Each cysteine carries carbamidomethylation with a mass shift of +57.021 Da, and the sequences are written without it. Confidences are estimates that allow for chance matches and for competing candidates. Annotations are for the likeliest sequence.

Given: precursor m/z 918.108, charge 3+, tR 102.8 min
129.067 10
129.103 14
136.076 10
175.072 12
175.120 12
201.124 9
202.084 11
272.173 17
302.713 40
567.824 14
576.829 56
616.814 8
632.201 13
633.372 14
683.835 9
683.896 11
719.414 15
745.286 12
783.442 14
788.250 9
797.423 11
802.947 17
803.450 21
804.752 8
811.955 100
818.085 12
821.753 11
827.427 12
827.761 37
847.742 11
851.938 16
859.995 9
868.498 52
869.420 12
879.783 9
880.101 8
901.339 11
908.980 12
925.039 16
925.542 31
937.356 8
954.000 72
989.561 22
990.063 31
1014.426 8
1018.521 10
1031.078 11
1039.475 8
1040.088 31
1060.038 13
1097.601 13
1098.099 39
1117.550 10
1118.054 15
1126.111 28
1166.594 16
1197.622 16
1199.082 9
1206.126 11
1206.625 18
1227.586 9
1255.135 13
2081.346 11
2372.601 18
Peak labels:
y1+: 175.120
y11++: 576.829
y12++: 633.372
y13++: 683.896
y14++: 719.414
y15++: 783.442
y16++: 811.955
y17++: 868.498
y18++: 925.039
y19++: 989.561
y20++: 1040.088
y21++: 1097.601
y22++: 1126.111
y23++: 1206.126
b2+: 175.072
y11-H2O++: 567.824
y16-H2O++: 802.947
y20-H2O++: 1031.078
y23-NH3++: 1197.622
internal LS: 201.124
y16-H2O++ iso1: 803.450
y18++ iso1: 925.542
y19++ iso1: 990.063
y23++ iso1: 1206.625
Proposed peptide: SSS[Phospho]CGDTELLGQATLPVGSPSRPLSR [0.80]; alternatively S[Phospho]SSCGDTELLGQATLPVGSPSRPLSR [0.10]; alternatively SS[Phospho]SCGDTELLGQATLPVGSPSRPLSR [0.05]

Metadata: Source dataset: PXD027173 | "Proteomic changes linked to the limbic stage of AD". This one is from Homo sapiens. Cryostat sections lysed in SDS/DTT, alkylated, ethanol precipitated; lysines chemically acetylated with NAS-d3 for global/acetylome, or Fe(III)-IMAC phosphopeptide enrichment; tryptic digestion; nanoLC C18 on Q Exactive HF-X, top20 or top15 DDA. Conditions of this sample: material: brain tissue, perirhinal cortex; clinical group: Alzheimer's disease (Braak stage III-IV); extract: Fe(III)-IMAC phosphopeptide enrichment. Peptides were produced with trypsin as the protease. Fragmented by HCD.